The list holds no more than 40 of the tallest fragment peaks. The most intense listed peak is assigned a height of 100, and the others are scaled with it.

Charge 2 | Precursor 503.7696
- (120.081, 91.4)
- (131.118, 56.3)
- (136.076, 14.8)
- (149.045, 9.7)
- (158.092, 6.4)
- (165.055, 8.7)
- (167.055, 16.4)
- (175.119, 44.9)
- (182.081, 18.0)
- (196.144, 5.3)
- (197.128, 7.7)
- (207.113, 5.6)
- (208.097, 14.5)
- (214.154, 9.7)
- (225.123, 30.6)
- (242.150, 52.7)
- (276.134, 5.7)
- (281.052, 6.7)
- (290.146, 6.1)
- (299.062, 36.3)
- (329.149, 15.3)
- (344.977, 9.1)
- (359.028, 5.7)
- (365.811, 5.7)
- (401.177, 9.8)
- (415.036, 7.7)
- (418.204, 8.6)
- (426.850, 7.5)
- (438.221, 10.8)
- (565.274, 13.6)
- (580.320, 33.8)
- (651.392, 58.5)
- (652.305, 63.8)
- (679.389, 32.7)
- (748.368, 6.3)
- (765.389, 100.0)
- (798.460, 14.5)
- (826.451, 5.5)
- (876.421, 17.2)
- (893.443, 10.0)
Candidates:
1. LQLSFQDR, probability 99%
Modifications: none; Theoretical neutral mass: 1005.5243 Da; Mass error: +0.3 ppm; Matched intensity: 55%; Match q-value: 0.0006; Order not shown by the fragments: none
Peak assignments: 120.081 = imm F | 158.092 = y1-NH3 | 175.119 = y1 | 214.154 = a2 | 225.123 = b2-NH3 | 242.150 = b2 | 276.134 = int. FQ | 290.146 = y2 | 401.177 = y3-NH3 | 418.204 = y3 | 438.221 = y7-H2O++ | 565.274 = y4 | 652.305 = y5 | 748.368 = y6-NH3 | 765.389 = y6 | 876.421 = y7-NH3 | 893.443 = y7

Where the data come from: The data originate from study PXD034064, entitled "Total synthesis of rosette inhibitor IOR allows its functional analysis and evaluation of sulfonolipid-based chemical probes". The proteins were cleaved with trypsin.